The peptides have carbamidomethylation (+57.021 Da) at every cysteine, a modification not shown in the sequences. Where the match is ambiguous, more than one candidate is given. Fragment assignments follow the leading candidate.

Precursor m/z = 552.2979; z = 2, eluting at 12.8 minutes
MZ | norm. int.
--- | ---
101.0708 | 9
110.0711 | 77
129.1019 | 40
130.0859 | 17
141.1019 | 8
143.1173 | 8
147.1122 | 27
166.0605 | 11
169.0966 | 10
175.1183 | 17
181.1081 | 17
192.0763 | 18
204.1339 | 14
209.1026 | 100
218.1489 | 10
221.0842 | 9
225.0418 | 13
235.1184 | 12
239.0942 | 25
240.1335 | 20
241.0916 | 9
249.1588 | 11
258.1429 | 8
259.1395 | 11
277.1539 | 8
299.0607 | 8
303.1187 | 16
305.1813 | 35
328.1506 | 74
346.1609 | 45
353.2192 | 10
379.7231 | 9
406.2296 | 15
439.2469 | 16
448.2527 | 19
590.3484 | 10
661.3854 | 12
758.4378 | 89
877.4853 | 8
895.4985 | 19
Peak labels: y1 at 147.1122, y2 at 218.1489, y4 at 406.2296, y6 at 590.3484, y7 at 661.3854, y8 at 758.4378, y8²⁺ at 379.7231, y9 at 895.4985, y9²⁺ at 448.2527, b2 at 209.1026, b3 at 346.1609, y1-H2O at 129.1019, y1-NH3 at 130.0859, y9-H2O at 877.4853, y9-H2O²⁺ at 439.2469, b3-H2O at 328.1506, a2 at 181.1081, int(PA-CO) at 141.1019, int(PA) at 169.0966, int(HP) at 235.1184, int(PAA) at 240.1335, int(PAAI) at 353.2192, imm(H) at 110.0711
Call: AHHPAAISTAK [99%]
Modified residues: none; Molecular formula: C48H78N16O14; Bonds covered: 7 of 10; Protein's organism: Homo sapiens; Observed mass: 1102.581 Da; Stretches of unproven order: A1-H2, A6-I7, S8-T9

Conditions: The sample was taken from Homo sapiens. The sample: run type: fraction series; strain: MHCC97H; material: cells; health: hepatocellular carcinoma; method: Q Exactive, data-dependent LC-MS/MS. The spectra were recorded with HCD fragmentation.